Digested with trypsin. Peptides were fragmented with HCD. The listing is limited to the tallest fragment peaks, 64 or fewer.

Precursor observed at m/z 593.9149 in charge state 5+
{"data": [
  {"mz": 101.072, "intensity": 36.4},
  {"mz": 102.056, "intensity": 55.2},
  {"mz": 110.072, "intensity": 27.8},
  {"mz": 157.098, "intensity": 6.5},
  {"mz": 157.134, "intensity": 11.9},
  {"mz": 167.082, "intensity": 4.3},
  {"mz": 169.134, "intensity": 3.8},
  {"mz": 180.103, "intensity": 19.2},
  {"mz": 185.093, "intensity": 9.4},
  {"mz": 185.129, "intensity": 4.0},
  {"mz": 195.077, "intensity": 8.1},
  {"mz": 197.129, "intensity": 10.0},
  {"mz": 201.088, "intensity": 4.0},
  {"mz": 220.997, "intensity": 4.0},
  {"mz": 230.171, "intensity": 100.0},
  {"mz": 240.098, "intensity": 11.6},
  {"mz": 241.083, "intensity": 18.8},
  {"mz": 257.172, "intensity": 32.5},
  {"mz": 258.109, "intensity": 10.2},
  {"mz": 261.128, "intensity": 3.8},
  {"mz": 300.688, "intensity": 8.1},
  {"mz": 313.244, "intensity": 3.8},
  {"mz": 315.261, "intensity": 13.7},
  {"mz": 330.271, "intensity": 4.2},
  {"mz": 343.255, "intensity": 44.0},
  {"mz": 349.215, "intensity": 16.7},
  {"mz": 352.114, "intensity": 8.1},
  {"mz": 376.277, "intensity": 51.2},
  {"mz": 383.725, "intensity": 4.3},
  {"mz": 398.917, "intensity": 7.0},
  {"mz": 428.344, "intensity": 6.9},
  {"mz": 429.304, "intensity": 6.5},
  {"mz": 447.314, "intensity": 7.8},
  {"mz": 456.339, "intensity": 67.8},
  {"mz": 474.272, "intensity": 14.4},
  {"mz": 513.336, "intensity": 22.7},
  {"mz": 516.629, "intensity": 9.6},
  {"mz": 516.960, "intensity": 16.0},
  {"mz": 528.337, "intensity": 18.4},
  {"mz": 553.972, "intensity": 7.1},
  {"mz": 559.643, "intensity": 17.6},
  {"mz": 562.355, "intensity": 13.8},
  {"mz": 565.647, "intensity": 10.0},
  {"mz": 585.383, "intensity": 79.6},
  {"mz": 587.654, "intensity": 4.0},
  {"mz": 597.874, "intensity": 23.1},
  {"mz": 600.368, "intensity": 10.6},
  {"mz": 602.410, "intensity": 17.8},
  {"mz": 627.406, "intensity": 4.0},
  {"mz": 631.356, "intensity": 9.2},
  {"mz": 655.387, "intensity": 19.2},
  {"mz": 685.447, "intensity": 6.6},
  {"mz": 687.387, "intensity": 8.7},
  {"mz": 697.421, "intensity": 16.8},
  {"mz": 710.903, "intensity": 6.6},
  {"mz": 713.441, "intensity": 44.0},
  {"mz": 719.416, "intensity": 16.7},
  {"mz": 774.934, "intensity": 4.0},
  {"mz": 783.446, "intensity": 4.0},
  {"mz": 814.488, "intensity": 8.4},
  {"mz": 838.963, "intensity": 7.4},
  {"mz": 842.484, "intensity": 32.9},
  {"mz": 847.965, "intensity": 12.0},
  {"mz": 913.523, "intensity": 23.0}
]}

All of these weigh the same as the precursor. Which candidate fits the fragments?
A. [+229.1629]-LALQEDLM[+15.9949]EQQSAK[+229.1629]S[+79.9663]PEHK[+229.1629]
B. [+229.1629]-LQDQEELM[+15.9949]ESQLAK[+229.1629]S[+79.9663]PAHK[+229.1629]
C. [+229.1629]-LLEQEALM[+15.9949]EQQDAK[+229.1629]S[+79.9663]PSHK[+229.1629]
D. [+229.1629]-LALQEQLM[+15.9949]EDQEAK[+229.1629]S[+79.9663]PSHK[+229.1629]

Best fit: C

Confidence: near certain
Matched peaks:
376.277 → y1
513.336 → y2
257.172 → y2++
600.368 → y3
300.688 → y3++
697.421 → y4
349.215 → y4++
343.255 → b1
456.339 → b2
585.383 → b3
713.441 → b4
842.484 → b5
913.523 → b6
383.725 → y5-H3PO4++
562.355 → y6-H3PO4++
597.874 → y7-H3PO4++
655.387 → y8-H3PO4++
719.416 → y9-H3PO4++
783.446 → y10-H3PO4++
847.965 → y11-H3PO4++
315.261 → a1
428.344 → a2
685.447 → a4
814.488 → a5
157.098 → internal PS-CO
157.134 → internal AL-CO
167.082 → internal PS-H2O
185.093 → internal PS
185.129 → internal AL
201.088 → internal EA
240.098 → internal EQ-H2O
258.109 → internal EQ
261.128 → internal LM[+15.9949]
429.304 → internal AK[+229.1629]
101.072 → Imm-Q
102.056 → Imm-E
110.072 → Imm-H
230.171 → tag ion